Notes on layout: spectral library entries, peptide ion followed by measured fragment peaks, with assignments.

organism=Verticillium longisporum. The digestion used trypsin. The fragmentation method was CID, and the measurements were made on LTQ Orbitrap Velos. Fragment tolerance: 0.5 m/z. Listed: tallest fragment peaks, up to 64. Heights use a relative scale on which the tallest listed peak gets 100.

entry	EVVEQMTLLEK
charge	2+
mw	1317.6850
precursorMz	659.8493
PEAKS
389.24  33 = y3; 414.39  12; 476.67  15; 496.44  22 = y8^2; 497.45  14; 502.21  31 = y4; 503.42  23; 525.32  12
545.00  12; 545.93  36 = y9^2; 558.31  18; 560.05  13; 564.09  21; 572.67  17; 575.38  20; 585.53  36 = b5
586.39  25; 595.19  17; 596.49  18; 603.41  44 = y5; 606.86  27; 613.23  27; 617.92  24; 618.80  15
621.85  19; 624.38  36; 627.39  18; 628.31  18; 631.53  26; 633.06  32; 637.52  25; 638.47  15
639.47  14; 641.58  100; 642.57  40; 643.46  26; 644.54  14; 647.24  13; 647.96  22; 650.17  96
651.10  47; 698.54  18; 701.49  14; 706.63  16; 714.27  18; 733.75  16; 734.67  33 = y6; 754.84  17
780.30  21; 783.47  22; 812.75  12; 821.69  18; 835.99  12; 862.48  32 = y7; 884.48  15; 885.25  12
894.13  31; 930.26  13; 991.64  42 = y8; 1025.39  26; 1064.71  17; 1090.69  34 = y9; 1154.08  20; 1172.44  13
Match probability: 0.99

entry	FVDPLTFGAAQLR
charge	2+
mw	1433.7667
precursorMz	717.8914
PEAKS
246.80  9; 360.32  7; 362.34  17 = b3; 416.39  16 = y3; 487.41  26 = y4; 528.24  17; 528.96  7; 535.21  8
537.45  47 = y10^2; 539.13  7; 541.00  7; 544.36  12 = a5; 546.47  7; 558.32  12 = y5; 572.33  8 = b5; 576.62  11
586.20  15; 595.06  36 = y11^2; 596.25  7; 599.33  6; 615.55  64 = y6; 621.21  7; 627.97  7; 635.65  7 = y12-18^2
638.99  9; 642.19  7; 645.41  10 = a6; 648.58  15; 655.23  16; 656.77  8; 672.08  10; 673.36  36 = b6
677.66  15; 681.26  15; 682.14  21; 689.44  9; 699.35  53; 700.27  42; 701.04  7; 703.61  9
705.43  12; 706.48  7; 708.63  28; 726.30  7; 762.40  71 = y7; 768.51  8; 774.87  8; 820.41  40 = b7
836.10  7; 853.83  8; 860.55  9; 863.59  38 = y8; 864.41  8 = y8 13C; 867.80  10; 877.62  10 = b8; 900.68  10
923.63  7; 948.56  14 = b9; 1008.15  9; 1019.21  8; 1073.66  100 = y10; 1074.60  13 = y10 13C; 1188.45  58 = y11; 1260.61  9 = b12
Match probability: 0.99

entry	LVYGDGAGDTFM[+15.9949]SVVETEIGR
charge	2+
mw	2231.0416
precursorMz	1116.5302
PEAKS
474.34  18 = y4; 502.71  13; 575.41  63 = y5; 661.27  20; 662.59  20; 686.51  16; 704.36  60 = y6; 732.64  12
759.64  22; 803.44  84 = y7; 804.47  13 = y7 13C; 812.46  13; 837.33  21; 848.16  13 = b9; 900.30  17 = y17^2; 902.21  23 = y8
929.10  20 = y18^2; 946.57  15; 951.22  12; 968.93  13; 970.04  23; 989.70  23; 990.74  18; 1001.52  16
1006.23  18; 1010.29  48; 1010.94  100 = y19^2; 1034.87  25; 1042.86  24; 1054.42  18; 1073.11  16; 1075.58  29
1078.21  16; 1080.20  21; 1084.56  34; 1089.98  38; 1090.99  16; 1098.53  62; 1099.49  20; 1102.77  21
1107.52  13 = p-18^2; 1185.73  13; 1316.44  20; 1385.05  24; 1393.58  12; 1411.63  15 = b14-18; 1429.41  14 = b14; 1435.75  14
1492.73  15; 1499.52  20 = y13; 1510.50  23 = b15-18; 1528.50  27 = b15; 1538.89  23; 1552.67  17; 1556.41  91 = y14; 1557.53  22 = y14 13C
1657.55  22 = b16; 1658.56  15 = b16 13C; 1684.45  21; 1685.82  14; 1740.52  13; 1741.86  24; 1970.13  15; 1971.12  17
Match probability: 0.99

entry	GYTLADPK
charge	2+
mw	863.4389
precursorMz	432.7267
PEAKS
193.15  3 = a2; 220.98  2 = b2; 244.27  14 = y2; 313.69  2; 322.19  4 = b3; 359.22  3 = y3; 414.43  1; 415.44  1
417.24  2 = b4-18; 423.07  4; 423.69  100 = p-18^2; 424.52  5; 506.23  3 = b5; 543.32  4 = y5; 562.40  1; 578.55  2
600.38  1; 603.38  9 = b6-18; 621.36  4 = b6; 644.33  10 = y6
Match probability: 0.98

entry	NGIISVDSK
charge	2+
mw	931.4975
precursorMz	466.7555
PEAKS
155.27  2; 172.30  2; 200.32  4; 216.11  8; 217.27  4; 221.43  4; 225.14  2; 227.12  4
237.20  3; 285.26  43 = b3; 294.63  2; 334.96  3; 353.23  3; 369.01  3; 373.79  2; 377.26  4
396.25  3; 398.28  10 = b4; 398.99  3; 411.38  4; 420.32  4; 421.32  9; 429.89  3; 431.21  10 = y4-17
434.39  6; 438.42  8; 439.44  5; 444.78  7; 448.29  14 = y4; 449.16  35; 450.46  3; 454.31  31
455.02  3; 455.92  3; 457.11  11; 458.22  40 = p-18^2; 459.71  13; 478.01  3; 490.41  12; 491.27  6
502.28  3; 504.38  3; 535.39  23 = y5; 536.83  3; 555.08  18; 560.31  4; 567.67  7; 568.72  3
590.71  100; 591.70  11; 592.54  21; 593.22  3; 593.94  3; 626.47  3; 639.13  21; 648.28  82 = y6
659.46  10; 661.51  3; 671.55  3; 700.87  3; 710.37  3; 720.68  6; 761.52  5 = y7; 773.35  4
Match probability: 0.90

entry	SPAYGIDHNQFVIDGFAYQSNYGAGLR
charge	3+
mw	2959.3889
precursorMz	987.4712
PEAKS
345.29  18 = y3; 473.30  26 = y5; 621.74  12; 636.56  19 = y6; 721.69  10; 750.58  26 = y7; 779.59  28 = b14^2; 807.93  10
816.16  20; 825.10  19; 837.50  61 = y8; 860.40  10; 865.31  21; 872.90  24; 881.33  34 = b16^2; 893.66  11
903.12  12; 908.06  14 = b17-18^2; 916.93  85 = b17^2; 917.85  10; 932.74  10; 943.47  14; 947.69  14; 952.42  10
954.01  10; 955.19  12; 956.16  13; 957.31  9; 965.47  52 = y9; 966.21  11; 968.32  11; 969.40  35
970.37  27; 973.03  10; 975.87  27; 978.34  23; 1053.67  22 = b19-18^2; 1061.56  18; 1062.64  68 = b19^2; 1084.00  12
1088.49  11; 1106.17  44 = b20^2; 1111.67  13 = y10-17; 1120.15  10 = y20-18^2; 1128.66  59 = y10; 1163.25  32 = b21^2; 1186.93  14 = y21^2; 1199.71  35 = y11
1235.79  29 = b22-18^2; 1244.49  99 = b22^2; 1245.25  17; 1264.24  13 = b23-18^2; 1272.90  25; 1300.06  36; 1308.60  54 = b24^2; 1309.42  10
1337.14  23 = b25^2; 1379.62  10; 1385.24  11; 1393.79  100 = b26^2; 1442.89  15 = b13; 1557.85  10 = b14; 1614.69  12 = b15; 1833.26  10
Match probability: 0.99